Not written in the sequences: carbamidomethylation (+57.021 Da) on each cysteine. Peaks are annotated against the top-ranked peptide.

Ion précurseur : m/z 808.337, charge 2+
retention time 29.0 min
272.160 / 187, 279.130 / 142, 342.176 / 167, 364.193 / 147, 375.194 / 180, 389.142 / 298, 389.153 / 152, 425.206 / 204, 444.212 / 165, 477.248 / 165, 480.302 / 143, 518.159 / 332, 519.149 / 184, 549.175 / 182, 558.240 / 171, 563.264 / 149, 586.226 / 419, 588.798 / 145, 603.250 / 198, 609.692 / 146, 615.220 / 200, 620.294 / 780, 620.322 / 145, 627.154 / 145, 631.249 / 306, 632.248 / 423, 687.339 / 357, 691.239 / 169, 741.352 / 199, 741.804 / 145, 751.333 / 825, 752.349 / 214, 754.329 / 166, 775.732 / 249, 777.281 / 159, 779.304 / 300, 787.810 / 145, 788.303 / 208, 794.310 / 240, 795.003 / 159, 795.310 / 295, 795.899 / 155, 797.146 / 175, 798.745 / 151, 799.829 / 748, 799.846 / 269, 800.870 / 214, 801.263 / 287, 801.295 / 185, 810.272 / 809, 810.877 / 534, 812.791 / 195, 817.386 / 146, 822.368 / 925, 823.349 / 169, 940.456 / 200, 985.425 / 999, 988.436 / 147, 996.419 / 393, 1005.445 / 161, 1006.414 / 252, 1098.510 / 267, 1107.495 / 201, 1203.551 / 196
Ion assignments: y9 at 985.43, y8 at 822.37, y7 at 751.33, y6 at 620.29, precursor-NH3++ at 799.83, b4 at 518.16, b5 at 631.25, y10 at 1098.51, b6 at 794.31, a5 at 603.25, y3 at 375.19, int. NNL at 342.18, y4-H2O at 444.21, b6-NH3 at 777.28, y5 at 563.26
What it could be:
#1 CENNLYAMGTSAER (fairly confident)
Mods: only the fixed ones | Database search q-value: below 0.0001 | Specificity: one end was not made by the enzyme

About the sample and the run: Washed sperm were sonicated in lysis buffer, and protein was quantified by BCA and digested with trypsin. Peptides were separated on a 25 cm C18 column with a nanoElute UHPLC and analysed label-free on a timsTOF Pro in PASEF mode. Sample conditions: organism: Macaca fascicularis; material: sperm. Peptides were produced with trypsin as the protease. Instrument: timsTOF Pro.